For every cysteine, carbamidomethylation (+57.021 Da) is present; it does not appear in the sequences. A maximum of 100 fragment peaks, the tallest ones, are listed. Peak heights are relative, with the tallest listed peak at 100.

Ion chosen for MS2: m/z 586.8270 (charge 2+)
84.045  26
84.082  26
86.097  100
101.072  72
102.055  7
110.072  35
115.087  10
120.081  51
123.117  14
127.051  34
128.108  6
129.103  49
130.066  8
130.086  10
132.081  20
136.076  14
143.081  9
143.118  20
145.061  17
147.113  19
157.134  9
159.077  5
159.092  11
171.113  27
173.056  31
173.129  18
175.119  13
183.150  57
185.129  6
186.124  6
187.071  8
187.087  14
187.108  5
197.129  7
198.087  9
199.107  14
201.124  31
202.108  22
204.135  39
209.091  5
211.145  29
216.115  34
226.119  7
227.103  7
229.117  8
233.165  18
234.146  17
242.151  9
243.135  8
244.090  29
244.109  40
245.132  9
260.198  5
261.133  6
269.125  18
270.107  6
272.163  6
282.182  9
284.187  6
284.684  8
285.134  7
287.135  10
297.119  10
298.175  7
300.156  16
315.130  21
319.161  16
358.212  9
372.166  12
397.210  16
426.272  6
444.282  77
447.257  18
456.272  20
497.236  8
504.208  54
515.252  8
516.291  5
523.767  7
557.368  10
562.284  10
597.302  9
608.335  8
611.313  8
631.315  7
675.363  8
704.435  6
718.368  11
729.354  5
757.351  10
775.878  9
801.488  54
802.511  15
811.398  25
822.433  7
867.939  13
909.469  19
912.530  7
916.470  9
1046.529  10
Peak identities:
* 147.11 = y1
* 234.15 = y2
* 444.28 = y4
* 557.37 = y5
* 704.44 = y6
* 801.49 = y7
* 244.11 = b2
* 372.17 = b3
* 129.10 = y1-H2O
* 130.09 = y1-NH3
* 426.27 = y4-H2O
* 456.27 = y8-H2O 2+
* 216.12 = a2
* 298.18 = internal-PLS
* 358.21 = internal-PFL
* 84.05 = Imm-Q-NH3
* 84.08 = Imm-K-NH3
* 86.10 = Imm-L/I
* 101.07 = Imm-Q
* 120.08 = Imm-F
* 159.09 = Imm-W
Sequence: GWQPFLPLSK (prob. 99%)
Elemental formula: C58H85N13O13 | Bond coverage: 7 of 9 | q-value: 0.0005 | Neutral mass: 1171.639 Da
Apparently also in the isolation window: GDAAVTPLADLEFHSFLDKDGK/4 at m/z 587.30, with b2 173.06, y2 204.14, b4 315.13, y3 319.16, y4 447.26, y5 562.28, y7 822.43, y8 909.47, y9 1046.53

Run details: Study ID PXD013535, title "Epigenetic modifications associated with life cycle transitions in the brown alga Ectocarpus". Organism(s): Ectocarpus siliculosus. Sample conditions: strain: Ec32; material: histones from isolated nuclei; extract: acid-extracted histones, SDS-PAGE gel band, protease digest. The digestion used trypsin. Instrument: Q Exactive HF-X; fragmentation: HCD.